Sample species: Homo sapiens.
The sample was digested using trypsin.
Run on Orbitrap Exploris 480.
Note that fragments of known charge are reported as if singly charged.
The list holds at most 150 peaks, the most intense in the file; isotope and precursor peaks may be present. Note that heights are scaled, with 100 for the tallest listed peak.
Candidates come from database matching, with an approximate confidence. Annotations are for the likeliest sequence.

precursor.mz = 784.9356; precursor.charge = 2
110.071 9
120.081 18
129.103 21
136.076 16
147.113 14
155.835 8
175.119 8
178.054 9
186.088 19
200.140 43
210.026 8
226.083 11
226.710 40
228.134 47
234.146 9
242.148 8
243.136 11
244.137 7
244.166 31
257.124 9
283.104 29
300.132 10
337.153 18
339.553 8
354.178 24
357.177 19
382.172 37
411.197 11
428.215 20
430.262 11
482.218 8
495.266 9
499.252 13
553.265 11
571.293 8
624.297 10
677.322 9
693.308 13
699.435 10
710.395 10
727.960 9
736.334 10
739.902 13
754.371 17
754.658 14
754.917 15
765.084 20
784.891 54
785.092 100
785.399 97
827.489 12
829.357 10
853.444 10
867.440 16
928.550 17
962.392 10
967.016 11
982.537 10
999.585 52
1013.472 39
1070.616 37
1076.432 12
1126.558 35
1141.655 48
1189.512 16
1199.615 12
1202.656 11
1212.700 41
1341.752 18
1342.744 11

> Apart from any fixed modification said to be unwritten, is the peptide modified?
No modifications to list.

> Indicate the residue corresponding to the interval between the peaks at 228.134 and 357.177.
The two peaks differ by 129.043; this matches glutamate (E), residue mass 129.043.

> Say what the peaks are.
147.113 y(1), 244.166 y(2), 430.262 y(4), 699.435 y(7), 827.489 y(8), 928.550 y(9), 999.585 y(10), 1070.616 y(11), 1141.655 y(12), 1212.700 y(13), 1341.752 y(14), 228.134 b(2), 357.177 b(3), 428.215 b(4), 499.252 b(5), 129.103 y(1)-H2O, 482.218 b(5)-NH3, 553.265 b(6)-NH3, 624.297 b(7)-NH3, 200.140 a(2), 243.136 internal LE, 1342.744 y(14) isotope

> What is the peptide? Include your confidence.
* NLEAAAATQVAVSVPK, firm

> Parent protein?
Eukaryotic translation initiation factor 4 gamma 1 (EIF4G1, Q04637), residues 498 to 513.

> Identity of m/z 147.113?
You are looking at y(1) at m/z 147.113, which corresponds to the last residue (K), charge 1+.